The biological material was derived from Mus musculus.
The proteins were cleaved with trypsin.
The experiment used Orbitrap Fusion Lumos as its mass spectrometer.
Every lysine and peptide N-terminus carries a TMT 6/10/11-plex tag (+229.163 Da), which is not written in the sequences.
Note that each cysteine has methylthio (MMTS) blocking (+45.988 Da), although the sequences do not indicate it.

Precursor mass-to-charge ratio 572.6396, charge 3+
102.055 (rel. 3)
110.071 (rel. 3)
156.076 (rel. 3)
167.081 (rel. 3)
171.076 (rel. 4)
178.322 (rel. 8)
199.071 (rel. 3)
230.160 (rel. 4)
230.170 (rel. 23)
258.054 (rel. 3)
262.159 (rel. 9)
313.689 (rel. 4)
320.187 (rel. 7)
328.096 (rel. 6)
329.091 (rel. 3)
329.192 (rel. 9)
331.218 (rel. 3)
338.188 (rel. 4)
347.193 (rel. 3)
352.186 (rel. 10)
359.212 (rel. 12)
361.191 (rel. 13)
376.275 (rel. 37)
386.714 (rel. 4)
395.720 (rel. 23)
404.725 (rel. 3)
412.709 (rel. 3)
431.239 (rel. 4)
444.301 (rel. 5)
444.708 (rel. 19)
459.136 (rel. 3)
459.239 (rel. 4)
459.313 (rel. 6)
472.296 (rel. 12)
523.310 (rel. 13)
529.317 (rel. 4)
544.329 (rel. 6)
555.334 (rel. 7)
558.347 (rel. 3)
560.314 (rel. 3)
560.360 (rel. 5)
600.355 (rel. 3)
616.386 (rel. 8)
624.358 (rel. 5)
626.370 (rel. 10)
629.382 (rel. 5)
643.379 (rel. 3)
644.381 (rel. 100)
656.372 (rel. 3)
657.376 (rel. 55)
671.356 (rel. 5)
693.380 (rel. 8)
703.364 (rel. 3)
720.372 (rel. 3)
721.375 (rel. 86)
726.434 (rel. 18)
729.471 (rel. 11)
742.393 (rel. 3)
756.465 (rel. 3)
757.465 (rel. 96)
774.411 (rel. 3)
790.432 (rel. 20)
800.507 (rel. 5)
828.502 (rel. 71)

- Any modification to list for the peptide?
  Yes, specifically phosphorylation on S8 and oxidation on M10.

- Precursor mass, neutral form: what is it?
  Take the m/z, subtract 1.00728, multiply what remains by 3, and you get 1714.897 Da.

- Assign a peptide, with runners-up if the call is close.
  1. EITALAPS(ph)TM(ox)K (98%)

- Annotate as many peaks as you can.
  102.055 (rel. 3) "Imm-E"
110.071 (rel. 3) "?"
156.076 (rel. 3) "?"
167.081 (rel. 3) "?"
171.076 (rel. 4) "?"
178.322 (rel. 8) "?"
199.071 (rel. 3) "?"
230.160 (rel. 4) "y_2-CH4SO++"
230.170 (rel. 23) "intact tag"
258.054 (rel. 3) "?"
262.159 (rel. 9) "y_2++"
313.689 (rel. 4) "?"
320.187 (rel. 7) "?"
328.096 (rel. 6) "?"
329.091 (rel. 3) "?"
329.192 (rel. 9) "?"
331.218 (rel. 3) "a_1"
338.188 (rel. 4) "?"
347.193 (rel. 3) "y_4-H3PO4++"
352.186 (rel. 10) "?"
359.212 (rel. 12) "b_1"
361.191 (rel. 13) "?"
376.275 (rel. 37) "y_1"
386.714 (rel. 4) "?"
395.720 (rel. 23) "y_5-H3PO4++"
404.725 (rel. 3) "?"
412.709 (rel. 3) "y_5-CH4SO++"
431.239 (rel. 4) "y_6-H3PO4++"
444.301 (rel. 5) "a_2"
444.708 (rel. 19) "y_5++"
459.136 (rel. 3) "?"
459.239 (rel. 4) "?"
459.313 (rel. 6) "y_2-CH4SO"
472.296 (rel. 12) "b_2"
523.310 (rel. 13) "y_2"
529.317 (rel. 4) "?"
544.329 (rel. 6) "?"
555.334 (rel. 7) "b_3-H2O"
558.347 (rel. 3) "?"
560.314 (rel. 3) "?"
560.360 (rel. 5) "y_3-CH4SO"
600.355 (rel. 3) "?"
616.386 (rel. 8) "a_4"
624.358 (rel. 5) "y_3"
626.370 (rel. 10) "b_4-H2O"
629.382 (rel. 5) "?"
643.379 (rel. 3) "?"
644.381 (rel. 100) "b_4"
656.372 (rel. 3) "?"
657.376 (rel. 55) "?"
671.356 (rel. 5) "?"
693.380 (rel. 8) "y_4-H3PO4"
703.364 (rel. 3) "?"
720.372 (rel. 3) "?"
721.375 (rel. 86) "?"
726.434 (rel. 18) "?"
729.471 (rel. 11) "a_5"
742.393 (rel. 3) "?"
756.465 (rel. 3) "?"
757.465 (rel. 96) "b_5"
774.411 (rel. 3) "?"
790.432 (rel. 20) "y_5-H3PO4"
800.507 (rel. 5) "a_6"
828.502 (rel. 71) "b_6"